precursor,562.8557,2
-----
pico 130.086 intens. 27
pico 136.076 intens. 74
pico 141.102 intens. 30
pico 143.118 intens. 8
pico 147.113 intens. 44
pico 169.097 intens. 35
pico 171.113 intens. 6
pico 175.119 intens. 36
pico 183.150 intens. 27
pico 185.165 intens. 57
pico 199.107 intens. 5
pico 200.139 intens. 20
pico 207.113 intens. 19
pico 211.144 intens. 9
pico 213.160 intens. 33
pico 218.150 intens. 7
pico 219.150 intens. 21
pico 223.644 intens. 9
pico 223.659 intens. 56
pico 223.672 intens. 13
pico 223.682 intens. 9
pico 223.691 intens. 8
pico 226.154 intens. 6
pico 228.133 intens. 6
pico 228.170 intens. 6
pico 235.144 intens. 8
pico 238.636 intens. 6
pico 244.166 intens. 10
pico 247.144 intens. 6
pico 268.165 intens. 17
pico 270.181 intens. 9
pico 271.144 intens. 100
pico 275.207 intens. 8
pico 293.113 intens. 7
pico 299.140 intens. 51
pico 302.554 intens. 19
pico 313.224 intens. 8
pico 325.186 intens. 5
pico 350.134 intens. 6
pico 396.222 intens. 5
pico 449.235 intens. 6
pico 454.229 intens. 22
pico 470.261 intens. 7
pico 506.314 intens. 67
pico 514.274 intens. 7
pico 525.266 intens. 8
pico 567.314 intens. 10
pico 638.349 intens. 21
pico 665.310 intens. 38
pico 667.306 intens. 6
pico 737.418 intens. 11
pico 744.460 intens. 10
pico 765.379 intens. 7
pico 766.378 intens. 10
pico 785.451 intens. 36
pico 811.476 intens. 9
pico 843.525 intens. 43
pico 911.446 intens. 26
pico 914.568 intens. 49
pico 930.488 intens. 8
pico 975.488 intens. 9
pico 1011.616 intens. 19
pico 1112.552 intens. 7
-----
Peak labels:
147.113: y1 +K
275.207: y2 +K
744.460: y6
843.525: y7 +V
914.568: y8 +A
1011.616: y9 +P
506.314: y9²⁺
211.144: b2 +IP
638.349: b6
130.086: y1-NH3
183.150: a2
268.165: internal PAV
396.222: internal PAVQ
470.261: internal VQEL
525.266: internal PAVQE
ID: IPAVQELVKK
Match probability: 0.99
PTMs: none | Elemental formula: C52H93N13O14 | Precursor mass error: +0.3 ppm | Protein: Stromal 70 kDa heat shock-related protein, chloroplastic (KK1_017786, A0A151T835) | Taxon: Cajanus cajan

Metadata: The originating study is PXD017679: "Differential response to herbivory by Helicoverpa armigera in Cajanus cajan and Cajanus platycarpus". Derived from Cajanus cajan. Sample conditions: material: leaf. Enzyme used for proteolysis: trypsin. What were the spectra measured on? Q Exactive HF.